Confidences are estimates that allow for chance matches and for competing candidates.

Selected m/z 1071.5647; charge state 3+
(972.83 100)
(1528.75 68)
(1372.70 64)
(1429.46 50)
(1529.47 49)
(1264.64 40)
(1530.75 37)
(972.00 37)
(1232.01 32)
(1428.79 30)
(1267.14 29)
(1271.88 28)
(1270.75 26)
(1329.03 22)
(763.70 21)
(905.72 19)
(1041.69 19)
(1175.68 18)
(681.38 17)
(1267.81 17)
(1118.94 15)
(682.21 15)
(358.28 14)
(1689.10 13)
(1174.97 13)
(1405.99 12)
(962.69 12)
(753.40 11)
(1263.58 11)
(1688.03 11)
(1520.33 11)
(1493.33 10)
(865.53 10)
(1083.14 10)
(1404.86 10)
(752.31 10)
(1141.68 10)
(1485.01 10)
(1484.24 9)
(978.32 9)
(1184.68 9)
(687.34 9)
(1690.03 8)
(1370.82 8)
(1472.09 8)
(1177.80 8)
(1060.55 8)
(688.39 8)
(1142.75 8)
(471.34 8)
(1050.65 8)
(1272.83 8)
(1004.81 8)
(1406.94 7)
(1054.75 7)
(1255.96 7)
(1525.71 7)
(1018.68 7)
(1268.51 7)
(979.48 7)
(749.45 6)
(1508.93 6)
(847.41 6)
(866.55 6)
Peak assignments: 972.00 y18++, 1267.14 b20++, 1270.75 b8, 763.70 b10++, 681.38 y6, 358.28 b1, 1689.10 y16 iso1, 1174.97 b18++ or y21-H2O++, 1263.58 y22++, 1688.03 y16, 865.53 y8, 1404.86 y13, 752.31 y7, 1141.68 b7, 687.34 b4, 1177.80 y11, 1142.75 b7 iso1, 471.34 b2, 1525.71 b10, 1018.68 b15++, 1508.93 b10-NH3, 847.41 b5, 866.55 y8 iso1
Interpretation: (tmt)-QLSEC(cam)FFEVRPGENIQALLAPSPQPR (99%)
Modifications: a TMT 6/10/11-plex tag on the N-terminus and carbamidomethylation on C5
Elemental formula: C140[13C]4H227N38[15N]O42S
Calculated monoisotopic mass: 3211.6651 Da
Precursor error: +2.2 ppm
Bond coverage: 12 of 25
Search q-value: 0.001
From protein: histidine kinase (PAPYR_5602, A0ABQ8UMS0)
Precursor neutral mass: 3211.672 Da
Order taken from the database: S3-E4, V9-R10, P11-E13, N14-I15, Q16-L18, P21-R26

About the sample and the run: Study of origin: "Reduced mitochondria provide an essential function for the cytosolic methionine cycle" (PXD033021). Source species: Paratrimastix pyriformis. Sample conditions: material: cells; tmt channels: differential centrifugation subcellular fractions (LOPIT). Enzyme used for proteolysis: trypsin. Mass spectrometer: Orbitrap Fusion. Fragmentation method: CID. MS2 resolution: low (0.5 m/z tolerance).